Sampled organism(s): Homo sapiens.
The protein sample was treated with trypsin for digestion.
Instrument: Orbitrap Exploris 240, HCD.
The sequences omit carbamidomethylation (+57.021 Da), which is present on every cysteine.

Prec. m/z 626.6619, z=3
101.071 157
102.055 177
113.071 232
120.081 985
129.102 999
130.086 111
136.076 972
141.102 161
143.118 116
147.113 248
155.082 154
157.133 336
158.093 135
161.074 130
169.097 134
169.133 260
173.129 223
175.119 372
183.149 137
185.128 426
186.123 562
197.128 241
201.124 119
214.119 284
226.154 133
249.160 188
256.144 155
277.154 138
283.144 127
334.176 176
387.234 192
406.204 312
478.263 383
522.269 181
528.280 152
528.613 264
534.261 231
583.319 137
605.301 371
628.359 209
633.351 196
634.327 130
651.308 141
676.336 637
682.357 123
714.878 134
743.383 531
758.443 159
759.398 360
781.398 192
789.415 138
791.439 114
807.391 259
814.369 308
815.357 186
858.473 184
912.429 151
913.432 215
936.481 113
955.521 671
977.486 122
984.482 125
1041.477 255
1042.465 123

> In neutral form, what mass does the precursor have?
1876.964 Da [(m/z − 1.00728) × 3].

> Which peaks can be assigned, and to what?
101.07 is immonium Q; 102.06 is immonium E; 120.08 is immonium F; 129.10 is a2; 136.08 is immonium Y; 158.09 is y1-NH3; 175.12 is y1; 186.12 is a3; 214.12 is b3; 334.18 is int(AVY); 522.27 is y4; 651.31 is y5; 743.38 is b14++; 814.37 is y6; 913.43 is y7; 984.48 is y8

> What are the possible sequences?
VGGVDPKQLAVYEEFAR (confident, 99%)

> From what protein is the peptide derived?
CCR4-NOT transcription complex subunit 1 (CNOT1, A5YKK6), residues 1561 to 1577.

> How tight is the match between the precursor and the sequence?
The computed m/z is 626.6634; the error is therefore -2.4 ppm.